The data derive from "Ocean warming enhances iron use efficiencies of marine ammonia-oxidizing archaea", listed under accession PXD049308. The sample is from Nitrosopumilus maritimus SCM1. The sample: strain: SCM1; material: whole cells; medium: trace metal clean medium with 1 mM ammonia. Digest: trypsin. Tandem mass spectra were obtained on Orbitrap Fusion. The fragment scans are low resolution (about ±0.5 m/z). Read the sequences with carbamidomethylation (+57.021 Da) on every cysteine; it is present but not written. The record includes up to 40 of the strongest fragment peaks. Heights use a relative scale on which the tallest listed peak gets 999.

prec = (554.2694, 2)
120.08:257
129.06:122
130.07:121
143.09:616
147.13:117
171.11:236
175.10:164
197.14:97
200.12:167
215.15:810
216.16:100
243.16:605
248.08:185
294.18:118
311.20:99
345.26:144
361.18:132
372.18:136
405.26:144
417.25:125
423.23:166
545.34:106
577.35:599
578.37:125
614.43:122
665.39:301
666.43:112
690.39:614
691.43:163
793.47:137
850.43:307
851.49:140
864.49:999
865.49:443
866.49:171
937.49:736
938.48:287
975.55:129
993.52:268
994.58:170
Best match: GLSCICLER
ID confidence: confident, 99%
Calculated monoisotopic mass: 1106.5213 Da
Precursor mass error: +2.7 ppm
Share of listed intensity explained: 40%
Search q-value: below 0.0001
Matched peaks: a2 at 143.09, b2 at 171.11, y1 at 175.10, y3 at 417.25, precursor-18^2+ at 545.34, y4 at 577.35, y4 M+1 at 578.37, y5 at 690.39, y5 M+1 at 691.43, y6 at 850.43, y6 M+1 at 851.49, y7 at 937.49, y7 M+1 at 938.48